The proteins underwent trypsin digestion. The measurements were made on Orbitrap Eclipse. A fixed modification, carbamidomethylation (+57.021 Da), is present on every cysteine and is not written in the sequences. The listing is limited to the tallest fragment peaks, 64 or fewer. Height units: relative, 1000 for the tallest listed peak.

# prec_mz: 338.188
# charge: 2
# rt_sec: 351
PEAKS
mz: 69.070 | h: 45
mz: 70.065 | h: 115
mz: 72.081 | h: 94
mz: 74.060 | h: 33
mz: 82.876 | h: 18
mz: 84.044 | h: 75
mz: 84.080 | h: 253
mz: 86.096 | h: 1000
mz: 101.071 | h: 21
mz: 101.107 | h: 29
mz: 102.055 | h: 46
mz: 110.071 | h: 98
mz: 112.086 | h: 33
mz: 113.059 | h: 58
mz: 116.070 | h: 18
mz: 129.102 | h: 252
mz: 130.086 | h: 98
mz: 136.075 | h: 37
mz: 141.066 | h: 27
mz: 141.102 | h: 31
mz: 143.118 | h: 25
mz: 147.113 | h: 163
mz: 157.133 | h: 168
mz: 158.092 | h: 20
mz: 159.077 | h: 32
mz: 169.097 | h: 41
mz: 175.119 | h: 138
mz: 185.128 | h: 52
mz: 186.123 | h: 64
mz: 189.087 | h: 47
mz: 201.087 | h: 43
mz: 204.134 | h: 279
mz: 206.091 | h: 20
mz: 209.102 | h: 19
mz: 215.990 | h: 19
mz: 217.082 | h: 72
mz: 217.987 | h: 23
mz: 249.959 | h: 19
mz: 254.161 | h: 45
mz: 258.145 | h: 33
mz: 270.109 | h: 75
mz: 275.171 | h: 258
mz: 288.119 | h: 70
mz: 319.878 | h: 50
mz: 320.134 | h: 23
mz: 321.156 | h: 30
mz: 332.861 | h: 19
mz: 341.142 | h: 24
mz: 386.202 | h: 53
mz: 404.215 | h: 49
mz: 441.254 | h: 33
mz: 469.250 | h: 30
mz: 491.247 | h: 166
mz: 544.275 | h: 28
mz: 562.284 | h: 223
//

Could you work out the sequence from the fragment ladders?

A neutral mass of 674.361 Da follows from the precursor at m/z 338.188 with charge 2+.

From a start of water plus a proton (19.018), the y ions read from the C-terminal end:
y1 147.113: +128.095 = K
y2 204.134: +57.021 = G
y3 275.171: +71.037 = A
y4 404.215: +129.044 = E
y5 491.247: +87.032 = S
y6 562.284: +71.037 = A
Delta (MH+ - last y): 113.08 = L/I

The spectrum matches IASEAGK, whose calculated mass is 674.360 Da. The mass differences alone cannot distinguish L from I.

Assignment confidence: 0.99
Annotated peaks: 147.113 is y1+, 204.134 is y2+, 275.171 is y3+, 404.215 is y4+, 491.247 is y5+, 562.284 is y6+, 185.128 is b2+, 129.102 is y1-H2O+, 130.086 is y1-NH3+, 186.123 is y2-H2O+, 258.145 is y3-NH3+, 386.202 is y4-H2O+, 544.275 is y6-H2O+, 157.133 is a2+, 141.066 is int AS-H2O, 159.077 is int AS, 189.087 is int SE-CO, 201.087 is int EA, 217.082 is int SE, 270.109 is int ASE-H2O, 288.119 is int ASE, 84.044 is imm. E-H2O, 84.080 is imm. K-NH3, 86.096 is imm. L/I, 101.107 is imm. K, 102.055 is imm. E